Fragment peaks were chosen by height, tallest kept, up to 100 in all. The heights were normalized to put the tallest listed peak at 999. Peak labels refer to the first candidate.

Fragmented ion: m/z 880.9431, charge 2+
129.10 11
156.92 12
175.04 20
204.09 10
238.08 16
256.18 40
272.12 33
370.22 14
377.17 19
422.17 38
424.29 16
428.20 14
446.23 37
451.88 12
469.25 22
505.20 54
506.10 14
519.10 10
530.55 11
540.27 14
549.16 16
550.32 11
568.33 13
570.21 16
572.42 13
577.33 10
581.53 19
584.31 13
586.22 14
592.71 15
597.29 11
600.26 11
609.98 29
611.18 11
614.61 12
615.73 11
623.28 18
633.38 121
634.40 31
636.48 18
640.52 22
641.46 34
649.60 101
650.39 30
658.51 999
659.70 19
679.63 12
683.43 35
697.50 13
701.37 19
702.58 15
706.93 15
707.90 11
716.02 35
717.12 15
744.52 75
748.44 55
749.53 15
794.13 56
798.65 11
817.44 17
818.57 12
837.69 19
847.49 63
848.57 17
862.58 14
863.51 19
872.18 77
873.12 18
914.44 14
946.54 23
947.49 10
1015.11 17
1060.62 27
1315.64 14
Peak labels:
- 505.20: y5+
- 633.38: y6+
- 748.44: y7+
- 847.49: y8+
- 946.54: y9+
- 1060.62: y10+
- 609.98: y12++
- 658.51: y13++
- 716.02: y14++
- 744.52: y15++
- 446.23: b5+
- 649.60: y13-H2O++
- 256.18: b3-H2O+
- 683.43: b8-H2O+
- 872.18: prec-H2O++
- 506.10: y5+ 13C
- 634.40: y6+ 13C
- 749.53: y7+ 13C
- 848.57: y8+ 13C
- 947.49: y9+ 13C
Assignment: SSVGDPGTNVVDKGATTR - 99%
PTMs: none | Formula: C71H121N23O29 | Precursor error: +0.9 ppm | Cleavages seen: 10 of 17 | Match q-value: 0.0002 | Precursor neutral mass: 1759.872 Da | Residues the ladder does not order: S1-V3, G7-T8, G14-R18

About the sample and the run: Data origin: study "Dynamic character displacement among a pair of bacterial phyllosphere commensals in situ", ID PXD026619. The study's record names Rhizobium sp. Leaf68 and Sphingomonas sp. Leaf257. The digest was prepared with trypsin. The mass spectrometer used was Orbitrap Fusion, with HCD as the fragmentation method. Fragment masses are of low resolution, good to about 0.5 m/z.